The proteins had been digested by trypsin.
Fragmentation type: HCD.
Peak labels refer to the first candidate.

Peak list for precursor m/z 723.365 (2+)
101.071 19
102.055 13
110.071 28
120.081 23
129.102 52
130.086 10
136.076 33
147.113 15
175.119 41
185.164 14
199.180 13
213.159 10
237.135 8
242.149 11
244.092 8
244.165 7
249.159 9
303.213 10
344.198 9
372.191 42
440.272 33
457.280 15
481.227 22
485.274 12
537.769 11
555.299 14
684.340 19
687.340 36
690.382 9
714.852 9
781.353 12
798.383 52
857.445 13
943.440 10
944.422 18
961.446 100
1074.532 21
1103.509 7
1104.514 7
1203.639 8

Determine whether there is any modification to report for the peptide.
Yes, the peptide bears cyclisation to pyroglutamate on the N-terminus.

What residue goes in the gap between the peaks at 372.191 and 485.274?
The two peaks differ by 113.083; this matches leucine or isoleucine (L/I), residue mass 113.084.

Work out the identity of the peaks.
- 101.071: immonium Q
- 102.055: immonium E
- 110.071: immonium H
- 120.081: immonium F
- 136.076: immonium Y
- 175.119: y1
- 244.092: int. NE
- 303.213: y2
- 344.198: a3
- 372.191: b3
- 440.272: y3
- 457.280: a4
- 481.227: y7²⁺
- 485.274: b4
- 537.769: y8²⁺
- 555.299: y4
- 684.340: y5
- 714.852: precursor-NH3²⁺
- 781.353: y6-NH3
- 798.383: y6
- 943.440: y7-H2O
- 944.422: y7-NH3
- 961.446: y7
- 1074.532: y8

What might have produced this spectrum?
[Gln->pyro-Glu]-QFLIYNEDHKR [almost certain, 99%]

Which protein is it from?
Macrophage mannose receptor 1 (MRC1, P22897), residues 24 to 34.

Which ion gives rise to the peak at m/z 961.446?
The ion observed at m/z 961.446 is y7. It represents the last 7 residues (YNEDHKR), charge 1+.